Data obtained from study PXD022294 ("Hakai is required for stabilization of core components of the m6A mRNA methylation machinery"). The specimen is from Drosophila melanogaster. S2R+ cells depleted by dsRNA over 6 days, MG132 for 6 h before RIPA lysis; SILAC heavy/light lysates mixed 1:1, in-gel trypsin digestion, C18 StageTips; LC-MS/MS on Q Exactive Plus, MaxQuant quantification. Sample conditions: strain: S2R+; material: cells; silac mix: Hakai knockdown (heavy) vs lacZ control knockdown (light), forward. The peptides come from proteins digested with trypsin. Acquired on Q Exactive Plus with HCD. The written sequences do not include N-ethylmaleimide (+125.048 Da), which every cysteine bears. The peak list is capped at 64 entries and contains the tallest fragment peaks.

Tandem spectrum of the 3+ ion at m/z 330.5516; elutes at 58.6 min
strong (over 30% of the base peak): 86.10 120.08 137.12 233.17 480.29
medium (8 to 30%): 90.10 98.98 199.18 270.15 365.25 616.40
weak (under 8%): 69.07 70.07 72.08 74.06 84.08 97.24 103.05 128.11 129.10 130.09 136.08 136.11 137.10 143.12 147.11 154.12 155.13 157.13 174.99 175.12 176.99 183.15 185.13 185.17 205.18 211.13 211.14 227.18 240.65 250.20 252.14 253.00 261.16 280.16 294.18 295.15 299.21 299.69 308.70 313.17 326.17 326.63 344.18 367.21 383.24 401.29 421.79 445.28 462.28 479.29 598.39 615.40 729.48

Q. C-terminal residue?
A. K = lysine.

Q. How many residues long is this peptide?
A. 8 residues in total.

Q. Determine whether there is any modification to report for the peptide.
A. Yes, a heavy SILAC label on K4 and a heavy SILAC label on K8.

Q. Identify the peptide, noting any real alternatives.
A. FIIK[+8.0142]PIDK[+8.0142]
How sure: 0.99

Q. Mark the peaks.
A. 70.07 [Imm-P]; 86.10 [Imm-L/I]; 120.08 [Imm-F]; 137.12 [y1-H2O+]; 155.13 [y1+]; 183.15 [int. PI-CO]; 199.18 [int. II-CO]; 211.14 [int. PI]; 227.18 [int. II]; 233.17 [a2+]; 240.65 [y4++]; 250.20 [int. IK[+8.0142]]; 252.14 [y2-H2O+]; 261.16 [b2+]; 270.15 [y2+]; 308.70 [y5++]; 326.17 [int. PID]; 365.25 [y6++]; 383.24 [y3+]; 421.79 [y7++]; 462.28 [y4-H2O+]; 480.29 [y4+]; 598.39 [y5-H2O+]; 616.40 [y5+]; 729.48 [y6+]